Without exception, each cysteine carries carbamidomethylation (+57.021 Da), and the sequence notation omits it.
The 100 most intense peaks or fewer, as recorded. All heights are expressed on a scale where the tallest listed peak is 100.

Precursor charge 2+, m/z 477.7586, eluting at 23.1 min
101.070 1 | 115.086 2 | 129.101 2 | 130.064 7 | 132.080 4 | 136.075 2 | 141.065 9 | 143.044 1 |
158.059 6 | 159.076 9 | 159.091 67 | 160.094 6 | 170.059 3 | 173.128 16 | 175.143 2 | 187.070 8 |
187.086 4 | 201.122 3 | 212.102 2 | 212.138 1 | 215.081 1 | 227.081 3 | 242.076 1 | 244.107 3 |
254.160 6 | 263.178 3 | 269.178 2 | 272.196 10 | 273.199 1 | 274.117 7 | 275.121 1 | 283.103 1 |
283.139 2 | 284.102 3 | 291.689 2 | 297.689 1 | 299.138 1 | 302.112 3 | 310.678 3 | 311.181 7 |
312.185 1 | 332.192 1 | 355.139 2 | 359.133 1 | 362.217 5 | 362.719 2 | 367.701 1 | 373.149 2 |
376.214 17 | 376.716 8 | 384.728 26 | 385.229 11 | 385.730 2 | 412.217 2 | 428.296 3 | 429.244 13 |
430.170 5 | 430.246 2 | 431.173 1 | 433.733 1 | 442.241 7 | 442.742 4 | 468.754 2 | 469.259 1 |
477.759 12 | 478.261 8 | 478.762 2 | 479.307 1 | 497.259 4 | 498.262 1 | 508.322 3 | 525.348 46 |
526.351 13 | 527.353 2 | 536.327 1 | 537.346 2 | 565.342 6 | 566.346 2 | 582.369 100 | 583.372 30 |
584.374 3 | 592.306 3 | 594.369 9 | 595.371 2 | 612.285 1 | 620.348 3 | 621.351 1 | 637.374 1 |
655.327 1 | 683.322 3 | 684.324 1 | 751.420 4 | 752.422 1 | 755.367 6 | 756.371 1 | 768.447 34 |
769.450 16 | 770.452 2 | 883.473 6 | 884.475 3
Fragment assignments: none
Proposed peptide: unknown
Observed mass: 953.503 Da

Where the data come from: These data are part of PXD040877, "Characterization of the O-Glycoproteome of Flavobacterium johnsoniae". Origin (species): Flavobacterium johnsoniae UW101. Sample details: strain: UW101; material: soluble fraction; extract: SDS-PAGE gel bands, trypsin digest. Digestion: trypsin. The instrument in this experiment was Orbitrap Fusion Lumos.